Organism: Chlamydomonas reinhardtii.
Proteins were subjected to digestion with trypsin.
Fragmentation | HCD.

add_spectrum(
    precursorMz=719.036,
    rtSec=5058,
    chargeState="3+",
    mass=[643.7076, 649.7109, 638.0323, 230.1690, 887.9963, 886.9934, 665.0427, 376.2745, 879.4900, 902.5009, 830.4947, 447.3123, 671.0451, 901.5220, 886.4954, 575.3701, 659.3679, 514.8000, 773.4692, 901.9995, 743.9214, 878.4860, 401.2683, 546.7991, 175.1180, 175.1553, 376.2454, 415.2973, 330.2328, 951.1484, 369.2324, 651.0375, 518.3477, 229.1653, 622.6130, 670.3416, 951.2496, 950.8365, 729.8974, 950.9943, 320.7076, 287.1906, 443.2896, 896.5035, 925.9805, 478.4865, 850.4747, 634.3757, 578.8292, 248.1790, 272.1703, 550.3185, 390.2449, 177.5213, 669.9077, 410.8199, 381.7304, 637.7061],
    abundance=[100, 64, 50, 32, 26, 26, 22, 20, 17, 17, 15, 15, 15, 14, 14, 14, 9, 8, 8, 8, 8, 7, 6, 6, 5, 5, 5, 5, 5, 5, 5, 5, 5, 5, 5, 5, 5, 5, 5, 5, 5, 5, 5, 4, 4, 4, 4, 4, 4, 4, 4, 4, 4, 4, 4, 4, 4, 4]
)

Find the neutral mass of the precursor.
Neutral mass = 3 × (m/z − 1.00728) = 2154.086 Da.

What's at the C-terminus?
K, that is, lysine.

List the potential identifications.
[TMT6plex]-GRPM[Oxidation]RPM[Oxidation]S[Phospho]AGPTGAAK[TMT6plex]
Certainty: secure

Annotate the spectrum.
| m/z | ion |
|---|---|
| 230.1690 | intact tag |
| 287.1906 | b1 |
| 376.2745 | y1 |
| 415.2973 | a2 |
| 443.2896 | b2 |
| 447.3123 | y2 |
| 518.3477 | y3 |
| 575.3701 | y4 |
| 773.4692 | y6 |
| 830.4947 | y7 |
| 901.5220 | y8 |

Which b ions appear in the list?
b1 and b2.

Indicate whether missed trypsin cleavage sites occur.
The peptide contains none.